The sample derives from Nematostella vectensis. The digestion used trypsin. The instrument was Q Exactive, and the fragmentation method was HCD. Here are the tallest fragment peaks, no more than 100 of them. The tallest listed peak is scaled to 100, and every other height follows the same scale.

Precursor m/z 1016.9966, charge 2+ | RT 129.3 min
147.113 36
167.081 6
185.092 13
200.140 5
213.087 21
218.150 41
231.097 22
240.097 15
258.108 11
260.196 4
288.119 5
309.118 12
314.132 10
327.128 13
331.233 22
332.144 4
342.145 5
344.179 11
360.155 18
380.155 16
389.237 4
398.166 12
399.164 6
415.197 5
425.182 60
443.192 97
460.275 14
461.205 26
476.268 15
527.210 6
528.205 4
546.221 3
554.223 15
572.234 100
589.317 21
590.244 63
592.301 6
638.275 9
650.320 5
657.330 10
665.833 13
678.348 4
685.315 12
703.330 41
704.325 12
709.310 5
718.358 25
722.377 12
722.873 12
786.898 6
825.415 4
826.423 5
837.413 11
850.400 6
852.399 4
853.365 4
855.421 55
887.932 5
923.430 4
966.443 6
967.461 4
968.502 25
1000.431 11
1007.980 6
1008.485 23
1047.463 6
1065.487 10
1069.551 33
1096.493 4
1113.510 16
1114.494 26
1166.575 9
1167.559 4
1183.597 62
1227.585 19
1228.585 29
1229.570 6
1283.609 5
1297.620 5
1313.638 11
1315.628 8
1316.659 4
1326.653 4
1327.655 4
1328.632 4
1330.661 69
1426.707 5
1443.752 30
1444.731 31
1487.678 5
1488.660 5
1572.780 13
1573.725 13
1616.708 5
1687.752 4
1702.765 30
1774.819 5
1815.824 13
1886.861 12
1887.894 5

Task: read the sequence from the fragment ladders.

Precursor at m/z 1016.9966 and 2+, hence neutral mass 2031.979 Da.

Start at 19.018 (water plus a proton) and follow the y series from the C-terminus:
y1 147.113: +128.095 = K
y2 218.150: +71.037 = A
y3 331.233: +113.083 = L/I
y4 460.275: +129.042 = E
y5 589.317: +129.042 = E
y6 718.358: +129.041 = E
y7 855.421: +137.063 = H
y8 968.502: +113.081 = L/I
y9 1069.551: +101.049 = T
y10 1183.597: +114.046 = N
y11 1330.661: +147.064 = F
y12 1443.752: +113.091 = L/I
y13 1572.780: +129.028 = E
Mass difference, last y ion to MH+: 460.21 = residues left unassigned

b ions in order from the N-terminus, measured from a proton (1.007):
b ion 360.155: +359.148 = residues left unassigned
b ion 461.205: +101.050 = T
b ion 590.244: +129.039 = E
b ion 703.330: +113.086 = L/I
b ion 850.400: +147.070 = F
b ion 1065.487: +215.087 = a gap that could be N + T, or Q + S
b ion 1315.628: +250.141 = a gap that could be H + L/I
b ion 1573.725: +258.097 = maybe E + E
b ion 1702.765: +129.040 = E
(MH+ - H2O) less the final b ion: 312.21 = maybe R + R

Sequence with mass gaps: [gap 359.148]TELFNTLHEEELAK. Mass does not tell L from I, so L stands for either.

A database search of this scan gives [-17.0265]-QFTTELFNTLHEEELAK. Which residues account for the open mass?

- [-17.0265]-QFT: calculated 359.148, observed 359.148
Whole peptide: calculated 2031.979 Da, measured 2031.979.

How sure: very high
Fragment annotation: y1 at 147.113, y2-H2O at 200.140, int(TE-H2O) at 213.087, y2 at 218.150, int(TE) at 231.097, int(TTE-H2O) at 314.132, y3 at 331.233, int(TTE) at 332.144, b3-H2O at 342.145, int(TEL) at 344.179, b3 at 360.155, b4-H2O at 443.192, y4 at 460.275, b4 at 461.205, b5-H2O at 572.234, y5 at 589.317, b5 at 590.244, y10^2 at 592.301, y11-NH3^2 at 657.330, y11^2 at 665.833, b6-H2O at 685.315, b6 at 703.330, y6 at 718.358, y12^2 at 722.377, y12^2 isotope at 722.873, y13^2 at 786.898, y14^2 at 837.413, b7 at 850.400, y7 at 855.421, y15^2 at 887.932, y8 at 968.502, parent-H2O^2 at 1007.980, parent-NH3^2 at 1008.485, b9-H2O at 1047.463, b9 at 1065.487, y9 at 1069.551, y10-NH3 at 1166.575, y10 at 1183.597, b11-H2O at 1297.620, y11-NH3 at 1313.638, b11 at 1315.628, y11 at 1330.661, y12-NH3 at 1426.707, y12 at 1443.752, y13 at 1572.780, b13 at 1573.725, b14 at 1702.765, b15 at 1815.824, b16 at 1886.861